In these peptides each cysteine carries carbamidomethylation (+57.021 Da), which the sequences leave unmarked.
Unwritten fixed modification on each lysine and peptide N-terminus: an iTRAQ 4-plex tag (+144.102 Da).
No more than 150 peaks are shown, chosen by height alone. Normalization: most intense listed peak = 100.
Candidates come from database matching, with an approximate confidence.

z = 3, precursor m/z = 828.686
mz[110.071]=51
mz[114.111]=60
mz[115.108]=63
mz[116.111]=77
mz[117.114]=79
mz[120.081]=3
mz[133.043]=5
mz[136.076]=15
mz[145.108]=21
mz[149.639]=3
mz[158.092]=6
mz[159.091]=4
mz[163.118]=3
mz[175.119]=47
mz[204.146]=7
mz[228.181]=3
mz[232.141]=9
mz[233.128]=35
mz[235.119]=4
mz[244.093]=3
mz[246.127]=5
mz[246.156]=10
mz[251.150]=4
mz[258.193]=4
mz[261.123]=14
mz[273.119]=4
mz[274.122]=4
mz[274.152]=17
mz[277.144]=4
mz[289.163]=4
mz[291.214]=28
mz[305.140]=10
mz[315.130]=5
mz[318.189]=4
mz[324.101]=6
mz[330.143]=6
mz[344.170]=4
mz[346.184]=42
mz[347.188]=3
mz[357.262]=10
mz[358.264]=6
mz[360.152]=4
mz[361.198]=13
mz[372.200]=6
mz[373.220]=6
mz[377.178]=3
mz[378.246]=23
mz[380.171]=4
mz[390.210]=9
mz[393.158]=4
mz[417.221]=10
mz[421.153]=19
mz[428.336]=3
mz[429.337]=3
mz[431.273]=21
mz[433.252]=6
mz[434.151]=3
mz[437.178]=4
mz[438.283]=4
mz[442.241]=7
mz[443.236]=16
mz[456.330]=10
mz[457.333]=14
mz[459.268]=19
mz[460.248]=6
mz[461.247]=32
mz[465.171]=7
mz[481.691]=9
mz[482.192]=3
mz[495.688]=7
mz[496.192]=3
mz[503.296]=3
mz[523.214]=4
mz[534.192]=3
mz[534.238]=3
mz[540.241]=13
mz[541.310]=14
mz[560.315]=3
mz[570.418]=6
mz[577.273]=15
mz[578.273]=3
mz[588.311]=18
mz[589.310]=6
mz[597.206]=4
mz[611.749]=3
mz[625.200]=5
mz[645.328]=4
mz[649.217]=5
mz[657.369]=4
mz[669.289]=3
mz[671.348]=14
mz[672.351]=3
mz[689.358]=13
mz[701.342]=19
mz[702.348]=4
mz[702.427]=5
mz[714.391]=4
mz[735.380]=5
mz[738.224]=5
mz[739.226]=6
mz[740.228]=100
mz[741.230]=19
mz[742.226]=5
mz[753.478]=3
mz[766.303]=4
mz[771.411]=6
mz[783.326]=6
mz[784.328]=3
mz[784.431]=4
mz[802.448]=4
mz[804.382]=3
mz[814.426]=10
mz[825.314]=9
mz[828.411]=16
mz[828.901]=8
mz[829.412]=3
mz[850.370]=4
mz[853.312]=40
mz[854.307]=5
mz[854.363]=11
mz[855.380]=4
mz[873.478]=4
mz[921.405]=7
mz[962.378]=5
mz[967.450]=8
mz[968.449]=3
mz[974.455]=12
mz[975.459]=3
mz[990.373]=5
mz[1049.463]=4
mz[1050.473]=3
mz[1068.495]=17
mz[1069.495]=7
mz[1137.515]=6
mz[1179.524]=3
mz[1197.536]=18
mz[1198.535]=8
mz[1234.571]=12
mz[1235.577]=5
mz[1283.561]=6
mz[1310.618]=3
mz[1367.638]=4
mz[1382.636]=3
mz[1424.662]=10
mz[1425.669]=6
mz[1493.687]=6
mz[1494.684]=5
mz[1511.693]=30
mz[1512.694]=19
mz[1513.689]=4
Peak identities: y1+ = 291.214 | y2+ = 378.246 | y3+ = 541.310 | y4+ = 701.342 | y5+ = 814.426 | y6+ = 974.455 | y7+ = 1137.515 | y8+ = 1234.571 | b1+ = 305.140 | b2+ = 465.171 | b3+ = 625.200 | b4+ = 740.228 | b5+ = 853.312 | b6+ = 990.373 | b6++ = 495.688 | a1+ = 277.144 | a2+ = 437.178 | a3+ = 597.206 | a5+ = 825.314 | a6+ = 962.378 | PYC internal = 421.153 | CLC internal = 434.151 | PYCL internal = 534.238 | immonium H = 110.071 | immonium C(cam) = 133.043 | immonium Y = 136.076 | whole tag = 145.108 | reporter ion = 114.111 | reporter ion = 115.108 | reporter ion = 116.111 | reporter ion = 117.114 | b6++ M+1 = 496.192 | y4+ M+1 = 702.348 | b4+ M+1 = 741.230 | y6+ M+1 = 975.459 | y8+ M+1 = 1235.577
Leading candidate: CCCDLHPYPYCLCYSK (confidence 99%)
Modifications: only the fixed ones
Chemical formula: C101[13C]6H158N26[15N]2O30S5
Matched intensity: 45%
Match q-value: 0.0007
Cleavage: one end was not made by the enzyme

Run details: Sample origin: Mus musculus. Recorded for this sample: material: sperm; itraq mix: Cmtm4 knockout and wild type. The digestion used trypsin. MS/MS acquired on Q Exactive.